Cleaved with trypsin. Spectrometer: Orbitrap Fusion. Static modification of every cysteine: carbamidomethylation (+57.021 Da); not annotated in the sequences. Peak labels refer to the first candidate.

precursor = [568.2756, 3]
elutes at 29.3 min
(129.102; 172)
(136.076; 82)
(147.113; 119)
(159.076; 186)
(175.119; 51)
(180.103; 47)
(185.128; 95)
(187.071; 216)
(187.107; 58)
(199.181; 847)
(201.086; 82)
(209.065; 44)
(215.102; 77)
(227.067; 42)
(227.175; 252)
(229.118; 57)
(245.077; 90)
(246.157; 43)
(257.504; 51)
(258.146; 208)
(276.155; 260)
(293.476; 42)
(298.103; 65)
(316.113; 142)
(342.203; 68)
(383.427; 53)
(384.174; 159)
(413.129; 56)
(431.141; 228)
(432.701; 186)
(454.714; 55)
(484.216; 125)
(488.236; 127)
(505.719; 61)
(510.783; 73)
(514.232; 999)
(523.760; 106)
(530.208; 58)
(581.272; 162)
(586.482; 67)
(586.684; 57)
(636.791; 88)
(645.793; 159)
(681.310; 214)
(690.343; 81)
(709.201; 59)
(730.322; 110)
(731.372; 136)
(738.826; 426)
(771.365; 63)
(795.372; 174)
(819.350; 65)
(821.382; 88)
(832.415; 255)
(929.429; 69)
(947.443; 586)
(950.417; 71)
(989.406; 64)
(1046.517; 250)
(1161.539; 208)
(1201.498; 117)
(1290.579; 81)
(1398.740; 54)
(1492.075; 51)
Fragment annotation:
147.113: y1
276.155: y2
488.236: y4
731.372: y6
832.415: y7
947.443: y8
1046.517: y9
523.760: y9²⁺
1161.539: y10
581.272: y10²⁺
1290.579: y11
645.793: y11²⁺
681.310: y12²⁺
738.826: y13²⁺
795.372: y14²⁺
227.175: b2
342.203: b3
129.102: y1-H2O
258.146: y2-H2O
929.429: y8-H2O
636.791: y11-H2O²⁺
199.181: a2
159.076: int DA-CO
187.071: int DA
187.107: int DV-CO
201.086: int AE
215.102: int DV
227.067: int ED-H2O
229.118: int LD
245.077: int ED
298.103: int DAE-H2O
316.113: int DAE
431.141: int DAED
Potential peptides:
1. LLDAEDVDTSRPDEK: 99%
Modifications: none
Precursor error: -0.4 ppm
Explained intensity: 66%
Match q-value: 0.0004